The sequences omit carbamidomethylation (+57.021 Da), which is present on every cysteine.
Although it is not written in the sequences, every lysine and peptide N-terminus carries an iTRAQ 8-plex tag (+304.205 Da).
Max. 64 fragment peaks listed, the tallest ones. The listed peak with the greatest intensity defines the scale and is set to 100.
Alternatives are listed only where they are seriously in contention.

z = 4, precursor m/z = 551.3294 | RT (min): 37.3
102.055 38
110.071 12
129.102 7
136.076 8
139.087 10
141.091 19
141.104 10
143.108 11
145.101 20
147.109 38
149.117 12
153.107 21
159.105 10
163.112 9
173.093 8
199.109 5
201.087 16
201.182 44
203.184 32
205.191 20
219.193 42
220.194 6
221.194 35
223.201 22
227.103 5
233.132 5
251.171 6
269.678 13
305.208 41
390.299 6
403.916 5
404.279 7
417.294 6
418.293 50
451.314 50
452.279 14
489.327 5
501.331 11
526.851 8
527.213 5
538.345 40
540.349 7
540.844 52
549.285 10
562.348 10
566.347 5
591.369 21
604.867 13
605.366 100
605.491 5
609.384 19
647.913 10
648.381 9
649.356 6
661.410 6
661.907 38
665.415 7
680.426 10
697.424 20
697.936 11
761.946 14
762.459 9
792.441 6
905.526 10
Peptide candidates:
1. LTEKELAEAASK: 0.99
PTMs: only the fixed ones
Formula: C76[13C]21H168N23[15N]3O30
Calculated monoisotopic mass: 2201.3035 Da
Backbone bonds with an ion: 10 of 11
Order not fixed by the main ion series: T2-E3
Marked peaks: 605.366 = b5 2+, 540.844 = b4 2+, 418.293 = b1, 451.314 = y1, 305.208 = tag ion, 538.345 = y2, 661.907 = b6 2+, 102.055 = E immonium, 591.369 = y3-H2O, 697.424 = b7 2+, 609.384 = y3, 201.087 = int(AE), 761.946 = b8 2+, 269.678 = y2 2+, 501.331 = b2-H2O, 562.348 = int(EK), 680.426 = y4, 648.381 = b3, 173.093 = int(AE-CO), 390.299 = a1, 792.441 = y5-NH3

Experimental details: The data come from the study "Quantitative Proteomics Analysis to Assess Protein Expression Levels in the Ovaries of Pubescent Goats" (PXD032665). Sample species: Capra hircus. Protease used: trypsin. The peptides were measured on Q Exactive HF.